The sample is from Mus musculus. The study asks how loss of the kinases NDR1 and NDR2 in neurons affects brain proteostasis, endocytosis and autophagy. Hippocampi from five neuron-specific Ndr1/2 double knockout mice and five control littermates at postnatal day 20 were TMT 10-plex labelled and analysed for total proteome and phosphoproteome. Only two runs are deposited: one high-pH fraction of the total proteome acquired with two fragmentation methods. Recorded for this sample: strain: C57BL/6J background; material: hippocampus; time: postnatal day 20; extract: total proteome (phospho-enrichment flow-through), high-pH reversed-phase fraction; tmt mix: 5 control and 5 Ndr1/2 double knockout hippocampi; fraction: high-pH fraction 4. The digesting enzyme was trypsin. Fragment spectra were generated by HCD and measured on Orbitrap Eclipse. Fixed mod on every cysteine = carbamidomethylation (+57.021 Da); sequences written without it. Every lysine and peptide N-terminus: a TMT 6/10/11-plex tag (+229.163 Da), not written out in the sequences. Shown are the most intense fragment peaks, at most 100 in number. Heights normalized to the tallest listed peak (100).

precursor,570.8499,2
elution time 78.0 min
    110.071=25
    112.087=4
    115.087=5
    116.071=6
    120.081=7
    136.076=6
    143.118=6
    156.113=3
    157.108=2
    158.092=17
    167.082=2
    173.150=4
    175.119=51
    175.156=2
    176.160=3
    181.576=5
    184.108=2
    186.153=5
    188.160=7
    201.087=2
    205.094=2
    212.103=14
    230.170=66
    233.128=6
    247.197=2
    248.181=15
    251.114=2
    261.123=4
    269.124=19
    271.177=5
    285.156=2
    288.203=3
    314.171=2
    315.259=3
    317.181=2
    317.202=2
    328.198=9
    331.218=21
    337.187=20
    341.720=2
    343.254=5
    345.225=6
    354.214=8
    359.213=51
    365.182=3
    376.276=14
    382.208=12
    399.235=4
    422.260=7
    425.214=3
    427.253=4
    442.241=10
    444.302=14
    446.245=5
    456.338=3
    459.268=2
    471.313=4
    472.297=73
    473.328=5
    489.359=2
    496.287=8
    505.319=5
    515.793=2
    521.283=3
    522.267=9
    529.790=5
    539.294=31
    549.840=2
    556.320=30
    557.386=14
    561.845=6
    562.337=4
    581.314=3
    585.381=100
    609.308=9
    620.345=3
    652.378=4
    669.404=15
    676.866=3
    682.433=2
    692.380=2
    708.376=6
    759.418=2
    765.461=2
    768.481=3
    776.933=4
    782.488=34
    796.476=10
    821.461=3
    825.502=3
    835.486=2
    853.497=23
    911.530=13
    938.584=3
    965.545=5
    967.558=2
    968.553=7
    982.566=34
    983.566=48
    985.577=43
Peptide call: ELLPNGLR (confidence 0.99)
Chemical formula: C48[13C]4H90N13[15N]O14
Theoretical neutral mass: 1139.6865 Da
Precursor mass error: -1.1 ppm
Bond coverage: 7 of 7
Source protein: Importin-9 (Ipo9, Q91YE6)
Location: 111-118
Organism: Mus musculus
Observed mass: 1139.685 Da
Labelled peaks:
mz,ion
585.381,b3+
472.297,b2+
230.170,tag ion
175.119,y1+
359.213,b1+
782.488,y7+
539.294,y5-NH3+
556.320,y5+
853.497,b6+
331.218,a1+
269.124,PNG internal
158.092,y1-NH3+
669.404,y6+
212.103,PN internal
444.302,a2+
557.386,a3+
382.208,LPNG internal
796.476,b5+
442.241,y4-NH3+
328.198,y3-NH3+
561.845,parent-H2O++
345.225,y3+
271.177,y2-NH3+
112.087,immonium R-NH3
562.337,parent-NH3++
652.378,y6-NH3+
288.203,y2+
768.481,a5+
825.502,a6+
459.268,y4+
765.461,y7-NH3+
157.108,y1-H2O+
184.108,PN-CO internal
835.486,b6-H2O+
682.433,b4+
285.156,NGL internal